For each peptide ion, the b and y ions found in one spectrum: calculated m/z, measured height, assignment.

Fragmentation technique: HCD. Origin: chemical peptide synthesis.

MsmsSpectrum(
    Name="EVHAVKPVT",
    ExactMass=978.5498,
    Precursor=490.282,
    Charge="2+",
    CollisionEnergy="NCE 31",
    mass=[110.071, 120.066, 219.134, 229.118, 316.187, 366.177, 376.227, 381.219, 425.761, 430.753, 437.214, 444.282, 536.283, 543.350, 614.387, 664.378, 751.446, 860.499],
    relInt=[440, 150, 40, 40, 400, 420, 999, 120, 80, 230, 300, 210, 230, 110, 240, 90, 160, 30],
    ion=["imm(H)", "y1", "y2", "b2", "y3", "b3", "y7^2+", "b7^2+", "y8^2+", "b8^2+", "b4", "y4", "b5", "y5", "y6", "b6", "y7", "b8"]
)

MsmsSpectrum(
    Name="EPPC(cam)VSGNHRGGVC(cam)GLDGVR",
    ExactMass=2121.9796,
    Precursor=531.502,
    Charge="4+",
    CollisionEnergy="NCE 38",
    mass=[175.119, 227.103, 331.209, 397.849, 416.856, 446.236, 514.251, 547.274, 559.320, 573.296, 624.781, 632.969, 641.825, 665.320, 670.286, 698.847, 727.357, 770.874, 776.372, 820.408, 900.423, 989.483],
    relInt=[360, 20, 999, 20, 20, 589, 90, 160, 90, 30, 70, 60, 100, 30, 50, 30, 140, 440, 70, 340, 370, 80],
    ion=["y1", "b2", "y3", "b11^3+", "b12^3+", "y4", "y15^3+", "y16^3+", "y5", "y11^2+", "b12^2+", "y18^3+", "y12^2+", "y19^3+", "b6", "y13^2+", "y14^2+", "y15^2+", "y7", "y16^2+", "y17^2+", "y10"]
)

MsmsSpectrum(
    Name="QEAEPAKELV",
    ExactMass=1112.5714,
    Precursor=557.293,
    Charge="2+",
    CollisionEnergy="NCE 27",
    mass=[118.086, 231.170, 258.108, 328.703, 329.146, 360.213, 442.211, 458.188, 488.308, 498.753, 559.345, 656.398, 754.373, 856.477, 883.416, 985.520, 996.500],
    relInt=[140, 110, 210, 130, 80, 30, 70, 110, 80, 150, 30, 999, 20, 220, 60, 30, 60],
    ion=["y1", "y2", "b2", "y6^2+", "b3", "y3", "b8^2+", "b4", "y4", "b9^2+", "y5", "y6", "b7", "y8", "b8", "y9", "b9"]
)

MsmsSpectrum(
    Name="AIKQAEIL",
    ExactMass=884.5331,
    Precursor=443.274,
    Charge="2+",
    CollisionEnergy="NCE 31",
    mass=[132.102, 185.128, 245.186, 313.223, 321.184, 441.282, 512.319, 641.362, 701.419, 754.446],
    relInt=[999, 150, 300, 50, 70, 260, 240, 849, 380, 160],
    ion=["y1", "b2", "y2", "b3", "b6^2+", "b4", "b5", "b6", "y6", "b7"]
)